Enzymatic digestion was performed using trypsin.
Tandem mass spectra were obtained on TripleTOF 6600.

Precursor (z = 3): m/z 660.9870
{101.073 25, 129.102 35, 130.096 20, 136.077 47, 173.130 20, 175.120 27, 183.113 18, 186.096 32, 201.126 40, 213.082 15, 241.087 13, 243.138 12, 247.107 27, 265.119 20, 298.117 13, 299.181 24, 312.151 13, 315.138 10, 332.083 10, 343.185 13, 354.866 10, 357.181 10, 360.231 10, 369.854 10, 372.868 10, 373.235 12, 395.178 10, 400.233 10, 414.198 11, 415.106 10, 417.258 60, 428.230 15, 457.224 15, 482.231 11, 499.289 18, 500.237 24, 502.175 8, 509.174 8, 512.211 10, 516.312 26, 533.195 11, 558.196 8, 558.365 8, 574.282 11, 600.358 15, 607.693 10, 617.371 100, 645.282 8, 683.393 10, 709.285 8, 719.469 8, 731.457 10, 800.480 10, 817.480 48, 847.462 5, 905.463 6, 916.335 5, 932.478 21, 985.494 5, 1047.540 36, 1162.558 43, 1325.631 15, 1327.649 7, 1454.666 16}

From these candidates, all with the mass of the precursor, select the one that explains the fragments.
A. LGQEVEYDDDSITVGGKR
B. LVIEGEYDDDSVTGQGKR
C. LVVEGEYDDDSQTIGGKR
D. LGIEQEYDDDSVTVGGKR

(A)
b and y ions that find a matching peak: 9 for A, 2 for B, 3 for C and 4 for D.

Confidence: high
Labelled peaks: y1 at 175.120 | y3 at 360.231 | y4 at 417.258 | y6 at 617.371 | y8 at 817.480 | y10 at 1047.540 | y11 at 1162.558 | y12 at 1325.631 | y13 at 1454.666 | y4-NH3 at 400.233 | y5-NH3 at 499.289 | y6-NH3 at 600.358 | int(GQEV) at 414.198 | immonium Y at 136.077